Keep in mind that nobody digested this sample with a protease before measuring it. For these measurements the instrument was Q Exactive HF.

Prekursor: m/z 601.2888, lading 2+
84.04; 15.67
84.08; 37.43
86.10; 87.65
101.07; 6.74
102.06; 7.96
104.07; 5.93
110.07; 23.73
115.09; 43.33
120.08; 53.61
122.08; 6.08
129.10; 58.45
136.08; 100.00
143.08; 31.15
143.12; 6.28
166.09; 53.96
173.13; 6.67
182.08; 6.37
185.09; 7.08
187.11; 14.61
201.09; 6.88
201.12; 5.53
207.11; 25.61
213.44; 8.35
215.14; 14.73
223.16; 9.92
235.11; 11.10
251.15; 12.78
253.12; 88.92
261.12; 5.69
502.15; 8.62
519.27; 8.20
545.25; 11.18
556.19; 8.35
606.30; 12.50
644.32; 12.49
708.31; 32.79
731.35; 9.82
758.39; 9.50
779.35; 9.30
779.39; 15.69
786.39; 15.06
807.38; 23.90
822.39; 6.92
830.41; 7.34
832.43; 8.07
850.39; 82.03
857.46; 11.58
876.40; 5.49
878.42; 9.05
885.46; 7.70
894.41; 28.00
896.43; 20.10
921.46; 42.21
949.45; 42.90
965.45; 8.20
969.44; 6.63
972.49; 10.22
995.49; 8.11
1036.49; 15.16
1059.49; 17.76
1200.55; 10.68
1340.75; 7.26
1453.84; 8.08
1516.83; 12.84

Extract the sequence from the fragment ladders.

Precursor at m/z 601.2888 and 2+, hence neutral mass 1200.563 Da.

y ions read from the C-terminal end; the starting point is water plus a proton (19.018):
y1 166.09: +147.07 = F
y2 253.12: +87.03 = S
y? 896.43: +643.31 = a gap that this step does not resolve
y? 1059.49: +163.06 = Y
The whole peptide (MH+) lies 142.08 above the last y ion, matching perhaps A + A

b ions in order from the N-terminus, measured from a proton (1.007):
b2 143.08: +142.07 = perhaps A + A
b? 519.27: +376.19 = a gap that this step does not resolve
b? 606.30: +87.03 = S
b? 850.39: +244.09 = maybe M(+15.99) + P; order not shown
b? 949.45: +99.06 = V
b? 1036.49: +87.04 = S
How far from the last b ion to MH+ minus water? 147.07 = F

b 519.27 plus y 896.43 differs from the neutral mass plus two protons by 213.12 = maybe G + R, or N + V; order not shown

These singly charged ions give only part of the sequence: [142.07 Da]Y[213.12 Da]S[244.09 Da]VSF.

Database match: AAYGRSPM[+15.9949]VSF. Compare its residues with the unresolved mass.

The gap of 142.07 is AA, calculated 142.074.
The gap of 213.12 is GR, calculated 213.123.
The gap of 244.09 is PM[+15.9949], calculated 244.088.
The whole peptide comes to 1200.560 Da, against 1200.563 measured.

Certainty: firm, 99%
Matched peaks: a2 115.09, imm. F 120.08, imm. Y 136.08, b2 143.08, y1 166.09, internal-SP 185.09, internal-VS 187.11, y2-H2O 235.11, y2 253.12, b5 519.27, b6 606.30, b8-CH4SO 786.39, a8 822.39, y8-CH4SO 832.43, b8 850.39, y8-H2O 878.42, b9-CH4SO 885.46, y8 896.43, a9 921.46, b9 949.45, b10-CH4SO 972.49, y9-CH4SO 995.49, b10 1036.49, y9 1059.49